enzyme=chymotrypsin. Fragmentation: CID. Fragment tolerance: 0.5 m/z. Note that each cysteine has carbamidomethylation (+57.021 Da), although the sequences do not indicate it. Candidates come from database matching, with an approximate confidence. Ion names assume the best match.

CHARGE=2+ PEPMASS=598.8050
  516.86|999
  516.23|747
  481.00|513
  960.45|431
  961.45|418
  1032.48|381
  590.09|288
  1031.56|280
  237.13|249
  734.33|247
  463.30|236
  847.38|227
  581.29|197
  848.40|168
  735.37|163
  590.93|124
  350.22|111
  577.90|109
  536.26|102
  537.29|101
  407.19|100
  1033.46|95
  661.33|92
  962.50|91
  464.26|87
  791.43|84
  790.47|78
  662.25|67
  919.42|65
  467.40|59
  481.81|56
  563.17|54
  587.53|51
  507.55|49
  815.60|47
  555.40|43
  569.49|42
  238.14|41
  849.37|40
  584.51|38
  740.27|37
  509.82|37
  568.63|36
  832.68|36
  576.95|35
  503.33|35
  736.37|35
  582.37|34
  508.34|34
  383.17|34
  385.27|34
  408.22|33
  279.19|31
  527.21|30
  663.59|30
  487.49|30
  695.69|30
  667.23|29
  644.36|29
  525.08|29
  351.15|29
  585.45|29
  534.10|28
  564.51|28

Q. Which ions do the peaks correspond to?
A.
- 237.13: y2+
- 350.22: y3+
- 463.30: y4+
- 790.47: y7+
- 407.19: b3+
- 734.33: b6+
- 847.38: b7+
- 960.45: b8+
- 1031.56: b9+
- 590.09: prec-H2O++
- 351.15: y3+ M+1
- 408.22: b3+ M+1
- 464.26: y4+ M+1

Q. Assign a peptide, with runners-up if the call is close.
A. FVCPTEIIAF (99%)

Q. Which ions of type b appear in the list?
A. b3, b6, b7, b8 and b9.

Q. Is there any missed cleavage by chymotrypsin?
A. Number missed: 1, directly after F1.

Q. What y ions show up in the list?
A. y2, y3, y4 and y7.

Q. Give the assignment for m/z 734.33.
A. At m/z 734.33: b6+, corresponding to the first 6 residues (FVCPTE), charge 1+.